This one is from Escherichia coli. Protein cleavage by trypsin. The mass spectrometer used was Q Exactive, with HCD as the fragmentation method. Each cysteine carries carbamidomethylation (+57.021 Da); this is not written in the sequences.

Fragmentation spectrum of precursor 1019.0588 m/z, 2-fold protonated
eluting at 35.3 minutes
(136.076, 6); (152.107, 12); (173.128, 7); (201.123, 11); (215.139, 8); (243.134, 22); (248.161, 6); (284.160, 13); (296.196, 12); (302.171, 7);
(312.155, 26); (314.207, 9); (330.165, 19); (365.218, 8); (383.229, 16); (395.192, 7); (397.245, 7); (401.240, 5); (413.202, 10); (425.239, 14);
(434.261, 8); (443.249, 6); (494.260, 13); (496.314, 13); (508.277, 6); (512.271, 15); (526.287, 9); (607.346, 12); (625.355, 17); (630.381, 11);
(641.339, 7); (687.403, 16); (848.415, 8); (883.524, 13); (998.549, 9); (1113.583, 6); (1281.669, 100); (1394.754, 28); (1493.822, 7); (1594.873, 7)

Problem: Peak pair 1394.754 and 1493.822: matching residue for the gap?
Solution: It works out to 99.068, which fits valine (V) (residue mass 99.068).

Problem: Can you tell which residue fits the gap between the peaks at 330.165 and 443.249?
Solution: The residue matching the gap of 113.084 is leucine or isoleucine (L/I), residue mass 113.084.

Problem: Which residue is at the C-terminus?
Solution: It is lysine (K).

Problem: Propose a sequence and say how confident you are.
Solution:
#1 LESITVLPADDK[Crotonyl]GPVSVTK (prob. 99%)

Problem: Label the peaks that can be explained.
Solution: internal SI-CO (173.128) | internal SI (201.123) | a2 (215.139) | b2 (243.134) | y2 (248.161) | internal PVS (284.160) | internal ITV-H2O (296.196) | a3 (302.171) | b3-H2O (312.155) | internal ITV (314.207) | b3 (330.165) | internal PVSV (383.229) | internal SITV (401.240) | b4-H2O (425.239) | y4 (434.261) | b4 (443.249) | b5-H2O (526.287) | b6-H2O (625.355) | y6 (630.381) | y12++ (641.339) | y7 (687.403) | y8 (883.524) | y9 (998.549) | y10 (1113.583) | y12 (1281.669) | y13 (1394.754) | y14 (1493.822) | y15 (1594.873)

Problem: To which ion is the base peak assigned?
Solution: m/z 1281.669 = y12; the last 12 residues (PADDKGPVSVTK), charge 1+.

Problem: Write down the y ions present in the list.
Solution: y2, y4, y6, y7, y8, y9, y10, y12, y13, y14 and y15.

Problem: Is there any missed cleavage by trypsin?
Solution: There are none.

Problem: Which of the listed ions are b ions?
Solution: b2, b3 and b4.